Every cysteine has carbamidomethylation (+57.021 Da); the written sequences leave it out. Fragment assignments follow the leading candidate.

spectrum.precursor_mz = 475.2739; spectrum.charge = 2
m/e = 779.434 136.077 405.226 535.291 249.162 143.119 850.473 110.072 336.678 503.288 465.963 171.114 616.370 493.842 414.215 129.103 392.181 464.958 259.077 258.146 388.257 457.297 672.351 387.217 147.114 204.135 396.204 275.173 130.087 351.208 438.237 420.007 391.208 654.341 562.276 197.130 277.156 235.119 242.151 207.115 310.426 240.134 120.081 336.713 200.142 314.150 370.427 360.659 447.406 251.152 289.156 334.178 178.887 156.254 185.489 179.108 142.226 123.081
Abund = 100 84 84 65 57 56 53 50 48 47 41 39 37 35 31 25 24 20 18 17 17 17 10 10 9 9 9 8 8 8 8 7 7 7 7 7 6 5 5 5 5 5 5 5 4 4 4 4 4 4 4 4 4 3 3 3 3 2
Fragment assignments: y1 (147.114), y2 (275.173), y3 (388.257), y4 (503.288), y5 (616.370), y6 (779.434), y7 (850.473), b2 (171.114), b3 (334.178), y1-H2O (129.103), y1-NH3 (130.087), y2-NH3 (258.146), a2 (143.119), internal-LQ (242.151), internal-YI-CO (249.162), internal-YI (277.156), internal-YID (392.181), Imm-Y (136.077)
Assignment: VAYIDLQK
Confidence: almost certain
Alternative assignments: none
Modifications: none
Elemental formula: C44H72N10O13
Precursor mass error: +5.5 ppm
Bond coverage: 7 of 7
Observed mass: 948.533 Da
Residues the ladder does not order: none

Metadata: Source species: Homo sapiens. The proteins had been digested by trypsin. Peptide fragmentation: HCD.